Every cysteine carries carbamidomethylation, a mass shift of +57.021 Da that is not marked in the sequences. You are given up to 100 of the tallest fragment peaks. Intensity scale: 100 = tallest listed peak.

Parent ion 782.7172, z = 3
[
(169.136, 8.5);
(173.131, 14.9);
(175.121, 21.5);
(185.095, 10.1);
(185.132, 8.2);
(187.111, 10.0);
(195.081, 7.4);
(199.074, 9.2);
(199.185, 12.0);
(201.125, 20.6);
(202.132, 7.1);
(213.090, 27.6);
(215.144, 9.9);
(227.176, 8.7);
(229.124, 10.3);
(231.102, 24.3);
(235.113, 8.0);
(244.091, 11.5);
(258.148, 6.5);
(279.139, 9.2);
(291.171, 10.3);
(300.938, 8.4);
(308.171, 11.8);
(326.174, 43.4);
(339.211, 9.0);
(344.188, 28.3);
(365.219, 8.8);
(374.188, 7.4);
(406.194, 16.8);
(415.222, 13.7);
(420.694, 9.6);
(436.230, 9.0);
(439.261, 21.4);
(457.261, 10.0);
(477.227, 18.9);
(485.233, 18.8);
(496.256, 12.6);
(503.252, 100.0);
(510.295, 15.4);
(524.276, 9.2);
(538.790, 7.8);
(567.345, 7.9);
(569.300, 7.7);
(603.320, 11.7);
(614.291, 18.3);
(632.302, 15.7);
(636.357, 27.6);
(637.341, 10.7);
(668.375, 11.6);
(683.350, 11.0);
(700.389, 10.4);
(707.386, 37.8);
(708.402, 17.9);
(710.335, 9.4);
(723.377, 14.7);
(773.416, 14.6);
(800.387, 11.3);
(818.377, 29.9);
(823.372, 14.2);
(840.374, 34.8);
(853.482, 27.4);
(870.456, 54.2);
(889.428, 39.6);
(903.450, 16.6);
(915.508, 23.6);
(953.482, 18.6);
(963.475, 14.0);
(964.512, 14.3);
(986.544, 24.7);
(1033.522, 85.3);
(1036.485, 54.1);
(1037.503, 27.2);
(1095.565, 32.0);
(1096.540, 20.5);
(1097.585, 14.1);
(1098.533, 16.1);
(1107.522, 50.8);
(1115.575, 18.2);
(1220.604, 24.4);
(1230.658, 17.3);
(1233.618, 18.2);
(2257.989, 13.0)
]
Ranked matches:
1. QPTCPGAQLCTVYYASLNFR | 0.90
Formula: C103H156N28O31S2
Precursor error: +15.5 ppm
Cleavages seen: 8 of 19
Protein match: Fatty acid synthase (FASN, P49327)
Residues: 1555-1574
Species: Homo sapiens
Specificity: one end was not made by the enzyme
Peak identities: y1 at 175.12; y3 at 436.23; y5 at 636.36; y6 at 707.39; y7 at 870.46; y8 at 1033.52; y10 at 1233.62; b8 at 840.37; y9-17 at 1115.58

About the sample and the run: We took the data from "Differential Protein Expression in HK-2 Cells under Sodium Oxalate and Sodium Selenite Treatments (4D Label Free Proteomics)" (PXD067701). The biological source of the sample is Homo sapiens. Proteins were digested with trypsin. Note that the data were acquired on Q Exactive with HCD fragmentation.